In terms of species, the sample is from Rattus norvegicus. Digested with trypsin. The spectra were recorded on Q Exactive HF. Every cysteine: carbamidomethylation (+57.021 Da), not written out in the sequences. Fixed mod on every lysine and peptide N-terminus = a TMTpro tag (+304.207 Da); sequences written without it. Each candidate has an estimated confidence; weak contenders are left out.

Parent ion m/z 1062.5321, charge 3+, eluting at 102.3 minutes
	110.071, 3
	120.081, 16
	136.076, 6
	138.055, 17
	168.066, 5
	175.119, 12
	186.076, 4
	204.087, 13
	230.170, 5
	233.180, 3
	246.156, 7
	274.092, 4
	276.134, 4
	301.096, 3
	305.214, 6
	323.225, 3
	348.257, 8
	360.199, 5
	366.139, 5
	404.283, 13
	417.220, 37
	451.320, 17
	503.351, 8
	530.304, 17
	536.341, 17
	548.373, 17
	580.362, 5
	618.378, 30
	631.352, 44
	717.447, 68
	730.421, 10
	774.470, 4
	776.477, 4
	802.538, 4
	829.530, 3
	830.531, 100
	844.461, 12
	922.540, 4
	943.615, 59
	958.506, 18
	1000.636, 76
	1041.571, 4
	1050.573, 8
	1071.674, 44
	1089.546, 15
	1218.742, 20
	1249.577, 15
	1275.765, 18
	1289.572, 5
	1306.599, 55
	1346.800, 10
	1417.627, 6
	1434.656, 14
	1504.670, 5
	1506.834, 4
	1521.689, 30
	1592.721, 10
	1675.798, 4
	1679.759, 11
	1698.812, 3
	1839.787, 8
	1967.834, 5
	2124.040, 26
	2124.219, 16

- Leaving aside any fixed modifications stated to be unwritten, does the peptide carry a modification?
  None to report.

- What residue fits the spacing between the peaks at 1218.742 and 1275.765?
  The residue matching the gap of 57.023 is glycine (G), residue mass 57.021.

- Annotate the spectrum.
  175.119 (y1), 246.156 (y2), 360.199 (y3), 417.220 (y4), 530.304 (y5), 631.352 (y6), 730.421 (y7), 844.461 (y8), 958.506 (y9), 1089.546 (y10), 1249.577 (y11), 1306.599 (y12), 1434.656 (y13), 1521.689 (y14), 1592.721 (y15), 1679.759 (y16), 1839.787 (y17), 1967.834 (y19), 404.283 (b1), 503.351 (b2), 618.378 (b3), 717.447 (b4), 830.531 (b5), 943.615 (b6), 1000.636 (b7), 1071.674 (b8), 1218.742 (b9), 1275.765 (b10), 1346.800 (b11), 1506.834 (b12), 1289.572 (y12-NH3), 1417.627 (y13-NH3), 1504.670 (y14-NH3), 802.538 (a5), 276.134 (internal GAF), 120.081 (imm. F), 305.214 (intact tag)

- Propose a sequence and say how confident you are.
  VVDVILGAFGACSASQGCMNNVTLGNAR
Certainty: 99%

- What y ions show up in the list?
  y1, y2, y3, y4, y5, y6, y7, y8, y9, y10, y11, y12, y13, y14, y15, y16, y17 and y19.

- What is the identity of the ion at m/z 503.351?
  The signal at m/z 503.351 corresponds to b2, namely the first 2 residues (VV), charge 1+.

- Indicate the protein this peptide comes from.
  5-oxoprolinase (Oplah, P97608), residues 1086 to 1113.

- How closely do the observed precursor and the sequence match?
  The theoretical value, m/z 1062.5323, yields a relative error of -0.2 ppm.